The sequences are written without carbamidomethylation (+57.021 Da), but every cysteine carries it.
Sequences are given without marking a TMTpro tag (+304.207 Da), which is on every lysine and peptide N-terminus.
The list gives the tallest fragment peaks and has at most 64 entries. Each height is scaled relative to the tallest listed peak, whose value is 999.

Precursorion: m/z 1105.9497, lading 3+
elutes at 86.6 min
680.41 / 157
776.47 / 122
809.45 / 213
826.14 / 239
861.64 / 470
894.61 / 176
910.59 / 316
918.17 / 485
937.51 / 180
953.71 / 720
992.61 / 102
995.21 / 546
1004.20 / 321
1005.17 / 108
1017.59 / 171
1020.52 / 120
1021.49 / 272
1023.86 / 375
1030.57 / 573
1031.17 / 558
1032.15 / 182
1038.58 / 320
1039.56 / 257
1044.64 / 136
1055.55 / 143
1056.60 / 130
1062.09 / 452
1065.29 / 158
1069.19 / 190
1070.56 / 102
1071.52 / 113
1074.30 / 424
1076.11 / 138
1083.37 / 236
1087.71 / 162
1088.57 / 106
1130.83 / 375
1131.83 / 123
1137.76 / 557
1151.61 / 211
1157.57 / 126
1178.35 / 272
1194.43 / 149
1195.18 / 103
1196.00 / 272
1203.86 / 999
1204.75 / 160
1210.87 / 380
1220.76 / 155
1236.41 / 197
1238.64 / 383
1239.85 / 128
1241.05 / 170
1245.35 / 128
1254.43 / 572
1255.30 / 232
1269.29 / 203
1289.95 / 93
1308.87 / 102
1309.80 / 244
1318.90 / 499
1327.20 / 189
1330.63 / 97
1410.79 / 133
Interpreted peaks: 680.41 = y3; 776.47 = b12++; 809.45 = y4; 826.14 = b13++; 861.64 = b14++; 910.59 = y5; 918.17 = b15++; 953.71 = b16++; 1004.20 = b17++; 1023.86 = b24+++; 1038.58 = y6; 1055.55 = b7; 1062.09 = b25+++; 1083.37 = b19++; 1130.83 = b20-H2O++ or y19++; 1151.61 = y7; 1203.86 = b21++; 1220.76 = y8-H2O; 1238.64 = y8; 1254.43 = b22++; 1309.80 = y9; 1318.90 = b23++; 1410.79 = y10
What it could be:
- MQLHGIAQPVTAVALATASLQTEKDN	0.99
Formula: C132[13C]14H245N35[15N]4O45S | Monoisotopic mass: 3314.8154 Da | Share of listed intensity explained: 49% | Backbone bonds with an ion: 15 of 25 | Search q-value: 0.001

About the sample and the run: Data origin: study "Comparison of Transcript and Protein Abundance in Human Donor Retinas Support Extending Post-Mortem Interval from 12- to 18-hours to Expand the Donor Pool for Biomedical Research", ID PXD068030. Species sampled: Homo sapiens. Conditions of this sample: material: retina (macular punch inferior to fovea); mixed in multiplex: post-mortem interval 12 h and 18 h, 7 donors; fraction: high pH fraction 34% acetonitrile. The sample was digested using trypsin. Acquired on Orbitrap Eclipse with CID. Fragment masses are of low resolution, good to about 0.5 m/z.